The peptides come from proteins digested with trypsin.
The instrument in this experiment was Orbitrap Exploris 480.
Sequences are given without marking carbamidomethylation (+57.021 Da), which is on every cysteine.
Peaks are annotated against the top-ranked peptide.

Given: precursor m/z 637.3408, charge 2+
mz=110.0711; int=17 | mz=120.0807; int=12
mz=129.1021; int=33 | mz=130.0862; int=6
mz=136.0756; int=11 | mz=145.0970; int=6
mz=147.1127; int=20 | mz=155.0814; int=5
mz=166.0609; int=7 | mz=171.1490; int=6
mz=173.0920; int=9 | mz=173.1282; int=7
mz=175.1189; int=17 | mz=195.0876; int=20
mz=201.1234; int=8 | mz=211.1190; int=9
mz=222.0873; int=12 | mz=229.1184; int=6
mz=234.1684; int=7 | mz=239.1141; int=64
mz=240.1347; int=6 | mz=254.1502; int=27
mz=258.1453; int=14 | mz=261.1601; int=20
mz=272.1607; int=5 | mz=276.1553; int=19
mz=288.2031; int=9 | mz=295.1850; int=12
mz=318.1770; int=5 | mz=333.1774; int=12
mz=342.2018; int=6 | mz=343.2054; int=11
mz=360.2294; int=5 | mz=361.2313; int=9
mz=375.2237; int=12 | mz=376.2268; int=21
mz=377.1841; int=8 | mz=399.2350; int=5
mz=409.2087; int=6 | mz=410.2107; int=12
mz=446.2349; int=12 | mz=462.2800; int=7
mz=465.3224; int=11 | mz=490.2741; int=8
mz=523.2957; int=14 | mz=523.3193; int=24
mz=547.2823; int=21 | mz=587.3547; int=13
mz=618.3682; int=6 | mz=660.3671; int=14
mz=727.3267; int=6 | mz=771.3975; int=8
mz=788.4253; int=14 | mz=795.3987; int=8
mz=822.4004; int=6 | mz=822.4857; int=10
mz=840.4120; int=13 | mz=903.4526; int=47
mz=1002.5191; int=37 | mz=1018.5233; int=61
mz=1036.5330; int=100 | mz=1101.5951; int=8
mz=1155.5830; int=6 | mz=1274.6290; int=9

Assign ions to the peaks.
- 147.1127: y1
- 318.1770: y3
- 446.2349: y5
- 547.2823: y6
- 660.3671: y7
- 788.4253: y8
- 903.4526: y9
- 1002.5191: y10
- 1101.5951: y11
- 173.0920: b2
- 272.1607: b3
- 129.1021: y1-H2O
- 130.0862: y1-NH3
- 771.3975: y8-NH3
- 155.0814: b2-H2O
- 254.1502: b3-H2O
- 145.0970: a2

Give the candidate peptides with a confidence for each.
ATVVDQITGAGNK
Match probability: 99%
Alternatives: -

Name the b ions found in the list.
b2 and b3.